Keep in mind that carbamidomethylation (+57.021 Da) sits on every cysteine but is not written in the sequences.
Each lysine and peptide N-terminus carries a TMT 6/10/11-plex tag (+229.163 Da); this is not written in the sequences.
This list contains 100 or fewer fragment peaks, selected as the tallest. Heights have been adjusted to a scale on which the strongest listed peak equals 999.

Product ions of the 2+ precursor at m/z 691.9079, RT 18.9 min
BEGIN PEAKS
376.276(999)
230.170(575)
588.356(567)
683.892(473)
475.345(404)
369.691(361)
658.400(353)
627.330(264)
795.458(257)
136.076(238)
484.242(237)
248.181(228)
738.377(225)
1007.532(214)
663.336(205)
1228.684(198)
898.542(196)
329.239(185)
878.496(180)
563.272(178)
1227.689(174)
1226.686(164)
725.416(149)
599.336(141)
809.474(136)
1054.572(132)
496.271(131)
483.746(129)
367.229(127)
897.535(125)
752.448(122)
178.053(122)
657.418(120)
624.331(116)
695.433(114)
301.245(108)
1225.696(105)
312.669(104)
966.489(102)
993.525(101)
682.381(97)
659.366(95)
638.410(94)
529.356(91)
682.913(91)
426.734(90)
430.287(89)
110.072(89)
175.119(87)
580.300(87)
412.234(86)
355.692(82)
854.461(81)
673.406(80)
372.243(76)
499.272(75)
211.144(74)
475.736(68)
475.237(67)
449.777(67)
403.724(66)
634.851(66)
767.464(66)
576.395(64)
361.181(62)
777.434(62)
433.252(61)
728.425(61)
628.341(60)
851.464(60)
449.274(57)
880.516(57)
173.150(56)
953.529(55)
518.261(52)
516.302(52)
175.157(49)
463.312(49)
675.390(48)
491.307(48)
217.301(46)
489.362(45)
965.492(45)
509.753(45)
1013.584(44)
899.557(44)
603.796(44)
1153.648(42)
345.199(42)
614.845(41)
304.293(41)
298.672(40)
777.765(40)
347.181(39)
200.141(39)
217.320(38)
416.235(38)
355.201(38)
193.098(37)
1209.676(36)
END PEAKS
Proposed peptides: {"VTVEHPDK": "very strong"}
Precursor error: +3.0 ppm | Share of listed intensity explained: 32% | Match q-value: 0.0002 | Species: Escherichia coli | Observed mass: 1381.801 Da
Marked peaks: y1 376.28; y2 491.31; y3 588.36; y4 725.42; y5 854.46; y6 953.53; y7 1054.57; b1 329.24; b2 430.29; b3 529.36; b4 658.40; b5 795.46; b7 1007.53; a1 301.25; a5 767.46; immonium H 110.07; intact tag 230.17

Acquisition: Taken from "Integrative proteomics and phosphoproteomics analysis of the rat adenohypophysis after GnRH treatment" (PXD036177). The sample analysed here came from Rattus norvegicus. Sample details: material: adenohypophysis; multiplexed conditions: negative control and GnRH (gonadorelin) treated. The protease here was trypsin. The fragmentation method was HCD, and the measurements were made on Q Exactive HF.